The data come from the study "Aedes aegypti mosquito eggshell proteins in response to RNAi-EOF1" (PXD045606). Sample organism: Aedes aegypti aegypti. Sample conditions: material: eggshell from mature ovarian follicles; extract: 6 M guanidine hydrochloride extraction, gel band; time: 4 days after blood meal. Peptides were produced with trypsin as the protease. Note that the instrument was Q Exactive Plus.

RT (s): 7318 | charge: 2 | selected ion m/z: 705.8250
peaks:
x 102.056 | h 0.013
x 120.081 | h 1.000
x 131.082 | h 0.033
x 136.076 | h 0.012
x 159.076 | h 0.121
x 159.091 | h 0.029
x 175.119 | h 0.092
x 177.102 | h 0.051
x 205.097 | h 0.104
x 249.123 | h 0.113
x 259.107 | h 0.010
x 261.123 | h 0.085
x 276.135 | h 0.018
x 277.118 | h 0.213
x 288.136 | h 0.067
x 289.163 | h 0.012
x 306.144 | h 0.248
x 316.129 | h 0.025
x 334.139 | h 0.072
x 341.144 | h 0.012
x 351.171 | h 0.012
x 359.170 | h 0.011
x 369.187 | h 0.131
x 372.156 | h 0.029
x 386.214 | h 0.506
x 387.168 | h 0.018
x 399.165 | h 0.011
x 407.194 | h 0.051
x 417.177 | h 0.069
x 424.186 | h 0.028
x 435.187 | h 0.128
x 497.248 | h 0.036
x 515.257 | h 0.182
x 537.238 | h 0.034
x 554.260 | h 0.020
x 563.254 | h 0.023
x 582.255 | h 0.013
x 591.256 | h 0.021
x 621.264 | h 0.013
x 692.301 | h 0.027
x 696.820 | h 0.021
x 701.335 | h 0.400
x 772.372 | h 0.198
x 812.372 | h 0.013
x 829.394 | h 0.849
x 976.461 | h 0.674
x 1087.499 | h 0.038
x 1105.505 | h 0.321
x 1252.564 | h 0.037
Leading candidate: TGFEFGAWEPNR - almost certain
Mods: none | Chemical formula: C65H87N17O19 | Mass error: -0.7 ppm | Matched intensity: 96% | Bond coverage: 10 of 11 | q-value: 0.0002 | Neutral mass: 1409.635 Da | Residues the ladder does not order: T1-G2
Ion assignments:
  175.119 y1
  289.163 y2
  386.214 y3
  515.257 y4
  701.335 y5
  772.372 y6
  829.394 y7
  976.461 y8
  1105.505 y9
  1252.564 y10
  159.076 b2
  306.144 b3
  435.187 b4
  582.255 b5
  369.187 y3-NH3
  497.248 y4-H2O
  812.372 y7-NH3
  1087.499 y9-H2O
  288.136 b3-H2O
  417.177 b4-H2O
  621.264 b6-H2O
  692.301 b7-H2O
  131.082 a2
  407.194 a4
  554.260 a5
  696.820 precursor-H2O++
  177.102 internal-GF-CO
  205.097 internal-GF
  249.123 internal-FE-CO
  259.107 internal-FE-H2O
  276.135 internal-FGA
  277.118 internal-FE
  316.129 internal-WE
  334.139 internal-GFE
  341.144 internal-EPN
  387.168 internal-AWE
  424.186 internal-FEF
  102.056 immonium E
  120.081 immonium F
  159.091 immonium W